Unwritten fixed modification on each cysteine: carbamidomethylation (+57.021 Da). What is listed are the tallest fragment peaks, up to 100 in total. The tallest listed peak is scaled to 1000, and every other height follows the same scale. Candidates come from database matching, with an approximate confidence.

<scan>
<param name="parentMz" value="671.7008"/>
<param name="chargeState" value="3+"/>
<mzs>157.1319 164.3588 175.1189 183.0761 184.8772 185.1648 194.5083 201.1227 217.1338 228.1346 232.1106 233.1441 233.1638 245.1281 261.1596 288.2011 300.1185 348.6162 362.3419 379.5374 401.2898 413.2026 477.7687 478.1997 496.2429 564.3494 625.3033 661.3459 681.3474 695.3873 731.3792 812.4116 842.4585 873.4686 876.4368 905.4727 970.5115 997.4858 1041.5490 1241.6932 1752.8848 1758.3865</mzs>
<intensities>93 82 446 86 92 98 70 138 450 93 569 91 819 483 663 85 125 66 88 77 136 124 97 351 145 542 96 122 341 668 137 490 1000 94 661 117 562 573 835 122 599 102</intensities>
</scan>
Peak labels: 175.1189 (y1), 201.1227 (internal TV), 233.1638 (a2), 261.1596 (b2), 288.2011 (y2), 300.1185 (internal PSD), 401.2898 (y3), 413.2026 (internal PSDL), 564.3494 (y4), 695.3873 (y5), 842.4585 (y6), 873.4686 (b8), 970.5115 (y7), 1041.5490 (y8), 1241.6932 (y10)
Putative peptide: FLVPSDLTVAQFMYIIR - 99%
Mass error: +0.0 ppm
Cleavages seen: 11 of 16
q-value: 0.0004
Observed mass: 2012.081 Da

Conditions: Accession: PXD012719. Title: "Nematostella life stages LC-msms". The specimen is from Nematostella vectensis. Protease for the digest: trypsin. Which instrument? Q Exactive. Charge deconvolution was applied to those fragments whose charge was readable.